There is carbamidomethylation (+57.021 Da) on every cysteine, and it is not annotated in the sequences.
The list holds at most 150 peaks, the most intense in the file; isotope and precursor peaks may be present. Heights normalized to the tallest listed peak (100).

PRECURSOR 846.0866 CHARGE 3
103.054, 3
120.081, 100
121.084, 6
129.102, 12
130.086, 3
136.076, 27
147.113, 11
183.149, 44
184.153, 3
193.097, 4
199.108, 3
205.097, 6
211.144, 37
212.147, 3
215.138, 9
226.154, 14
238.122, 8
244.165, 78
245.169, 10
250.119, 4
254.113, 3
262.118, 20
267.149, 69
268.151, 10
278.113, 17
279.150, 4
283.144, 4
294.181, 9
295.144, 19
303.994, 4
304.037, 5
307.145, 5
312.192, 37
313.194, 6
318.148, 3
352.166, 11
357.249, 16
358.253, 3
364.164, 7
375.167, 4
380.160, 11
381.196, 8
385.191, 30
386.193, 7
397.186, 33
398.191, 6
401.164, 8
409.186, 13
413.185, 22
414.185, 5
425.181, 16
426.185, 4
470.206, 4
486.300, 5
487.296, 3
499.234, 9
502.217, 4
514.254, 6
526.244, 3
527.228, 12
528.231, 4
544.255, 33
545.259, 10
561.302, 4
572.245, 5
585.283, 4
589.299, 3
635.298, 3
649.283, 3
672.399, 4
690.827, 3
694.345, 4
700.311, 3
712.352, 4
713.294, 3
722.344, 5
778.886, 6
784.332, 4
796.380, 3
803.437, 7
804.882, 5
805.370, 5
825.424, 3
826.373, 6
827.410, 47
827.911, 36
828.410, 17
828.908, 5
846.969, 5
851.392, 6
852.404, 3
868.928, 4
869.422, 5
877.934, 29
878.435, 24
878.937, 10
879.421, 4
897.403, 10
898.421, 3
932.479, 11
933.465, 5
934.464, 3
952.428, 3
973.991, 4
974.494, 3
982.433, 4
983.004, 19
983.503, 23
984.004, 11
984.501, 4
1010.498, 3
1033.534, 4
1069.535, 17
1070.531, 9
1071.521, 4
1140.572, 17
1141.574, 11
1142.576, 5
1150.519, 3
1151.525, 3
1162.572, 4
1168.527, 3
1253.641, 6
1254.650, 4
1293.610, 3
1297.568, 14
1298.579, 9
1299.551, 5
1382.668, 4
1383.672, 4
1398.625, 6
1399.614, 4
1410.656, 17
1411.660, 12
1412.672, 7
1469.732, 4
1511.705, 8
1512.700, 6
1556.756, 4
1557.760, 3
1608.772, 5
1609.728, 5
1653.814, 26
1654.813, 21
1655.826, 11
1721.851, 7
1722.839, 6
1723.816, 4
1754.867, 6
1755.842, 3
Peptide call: FFGGYPITPSSEIAHEMSVELPK (99%)
Modifications: none; Formula: C117H174N26O35S; Calculated monoisotopic mass: 2535.2356 Da; Matched intensity: 69%; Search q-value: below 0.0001; From protein: 2-oxoglutarate-acceptor oxidoreductase subunit (oorA, A0AAI8MNW6); Residues: 23-45; Organism: Helicobacter cinaedi
What each peak is: y1 at 147.113, y2 at 244.165, y3 at 357.249, y6 at 672.399, y7 at 803.437, y8 at 932.479, y9 at 1069.535, y10 at 1140.572, y13 at 1469.732, y14 at 1556.756, y14^2 at 778.886, y15 at 1653.814, y15^2 at 827.410, y16 at 1754.867, y16^2 at 877.934, y18^2 at 983.004, b2 at 295.144, b3 at 352.166, b4 at 409.186, b5 at 572.245, y1-H2O at 129.102, y1-NH3 at 130.086, y2-H2O at 226.154, y16-H2O^2 at 868.928, y16-NH3^2 at 869.422, y18-H2O^2 at 973.991, a2 at 267.149, a5 at 544.255, int. PI-CO at 183.149, int. TP at 199.108, int. FG at 205.097, int. PI at 211.144, int. IT at 215.138, int. FGG at 262.118, int. GGY at 278.113, int. PIT-H2O at 294.181, int. PIT at 312.192, int. GYP at 318.148, int. GGYP at 375.167, int. PSSE at 401.164, int. FGGY at 425.181, int. PSSEI at 514.254, imm(F) at 120.081, imm(Y) at 136.076, imm(F) iso1 at 121.084, int. PI-CO iso1 at 184.153, int. PI iso1 at 212.147, y2 iso1 at 245.169, a2 iso1 at 268.151, int. PIT iso1 at 313.194, y3 iso1 at 358.253, int. FGGY iso1 at 426.185, a5 iso1 at 545.259, y15^2 iso1 at 827.911, y15^2 iso2 at 828.410, y15^2 iso3 at 828.908, y16^2 iso1 at 878.435, y16^2 iso2 at 878.937, y18-H2O^2 iso1 at 974.494, y18^2 iso1 at 983.503, y18^2 iso2 at 984.004, y18^2 iso3 at 984.501, y9 iso1 at 1070.531, y10 iso1 at 1141.574, y10 iso2 at 1142.576, y14 iso1 at 1557.760, y15 iso1 at 1654.813, y15 iso2 at 1655.826

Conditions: Biological source: Helicobacter cinaedi CCUG 18818 = ATCC BAA-847. Sample details: strain: ATCC BAA-847. Cleaved with trypsin. The measurements were made on Q Exactive HF.